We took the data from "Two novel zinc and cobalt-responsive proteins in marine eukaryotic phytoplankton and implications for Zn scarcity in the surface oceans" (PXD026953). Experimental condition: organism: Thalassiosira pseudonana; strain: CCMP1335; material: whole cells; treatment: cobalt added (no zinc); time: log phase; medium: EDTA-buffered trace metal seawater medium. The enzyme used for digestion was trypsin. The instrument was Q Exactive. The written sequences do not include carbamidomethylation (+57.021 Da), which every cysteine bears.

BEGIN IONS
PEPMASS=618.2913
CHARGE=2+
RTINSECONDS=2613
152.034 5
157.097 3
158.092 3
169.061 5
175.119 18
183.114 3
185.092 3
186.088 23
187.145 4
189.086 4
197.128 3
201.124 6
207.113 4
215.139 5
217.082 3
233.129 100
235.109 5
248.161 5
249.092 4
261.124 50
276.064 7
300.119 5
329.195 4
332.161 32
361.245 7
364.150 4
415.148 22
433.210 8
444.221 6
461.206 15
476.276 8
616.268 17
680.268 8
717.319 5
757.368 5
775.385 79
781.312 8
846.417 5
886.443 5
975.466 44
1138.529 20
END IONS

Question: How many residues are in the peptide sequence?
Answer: It contains 11 residues.

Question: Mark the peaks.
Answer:
- 248.161: y2 +TK
- 361.245: y3 +L
- 476.276: y4 +D
- 775.385: y7 +PSD
- 975.466: y9 +AE
- 1138.529: y10 +Y
- 261.124: b2 +PY
- 332.161: b3 +A
- 461.206: b4 +E
- 757.368: y7-H2O
- 233.129: a2
- 433.210: a4
- 157.097: int PS-CO
- 185.092: int PS
- 187.145: int LT-CO
- 197.128: int LT-H2O
- 207.113: int YA-CO
- 215.139: int LT
- 235.109: int YA
- 300.119: int PSD
- 364.150: int YAE
- 415.148: int PSDD

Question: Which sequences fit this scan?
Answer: PYAEPSDDLTK (0.99)

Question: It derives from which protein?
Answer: Acyl-coenzyme A dehydrogenase (THAPS_269316, B5YP04, Thalassiosira pseudonana), residues 678 to 688.

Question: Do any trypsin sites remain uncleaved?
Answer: Zero missed sites.